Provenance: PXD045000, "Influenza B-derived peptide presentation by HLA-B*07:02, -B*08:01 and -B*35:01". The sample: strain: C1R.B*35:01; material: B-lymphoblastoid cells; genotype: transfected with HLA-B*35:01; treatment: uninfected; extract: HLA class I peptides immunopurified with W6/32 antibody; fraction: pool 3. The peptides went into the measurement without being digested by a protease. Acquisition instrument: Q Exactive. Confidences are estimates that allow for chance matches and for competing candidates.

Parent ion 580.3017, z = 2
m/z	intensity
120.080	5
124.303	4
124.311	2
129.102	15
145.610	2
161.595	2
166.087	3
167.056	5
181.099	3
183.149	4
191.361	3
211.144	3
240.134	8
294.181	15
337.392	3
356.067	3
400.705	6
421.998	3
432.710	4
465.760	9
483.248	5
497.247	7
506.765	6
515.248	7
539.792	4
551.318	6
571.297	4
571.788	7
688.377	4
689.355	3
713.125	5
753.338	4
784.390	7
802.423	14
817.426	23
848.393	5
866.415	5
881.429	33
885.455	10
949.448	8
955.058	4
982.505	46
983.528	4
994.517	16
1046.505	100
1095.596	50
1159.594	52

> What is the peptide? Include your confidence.
LPM(+15.99)NHKEKF
Confidence: confident

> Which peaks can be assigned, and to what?
Imm-F at 120.08, y1+ at 166.09, a2+ at 183.15, b2+ at 211.14, y2+ at 294.18, y8-NH3++ at 515.25, y4+ at 551.32, p-H2O++ at 571.30, p-NH3++ at 571.79, y5+ at 688.38, internal PM(+15.99)NHKE at 753.34, y6+ at 802.42, b7-H2O+ at 848.39, b7+ at 866.42, y7-CH4SO+ at 885.46, y7+ at 949.45, y8-CH4SO+ at 982.51, b8+ at 994.52, y8+ at 1046.51, p+ at 1159.59

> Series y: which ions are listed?
y1, y2, y4, y5, y6, y7 and y8.

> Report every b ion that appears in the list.
b2, b7 and b8.

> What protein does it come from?
26S proteasome regulatory subunit 6A (PSMC3, P17980), residues 204 to 212.

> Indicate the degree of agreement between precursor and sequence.
Calc. m/z 580.3001, error +2.8 ppm.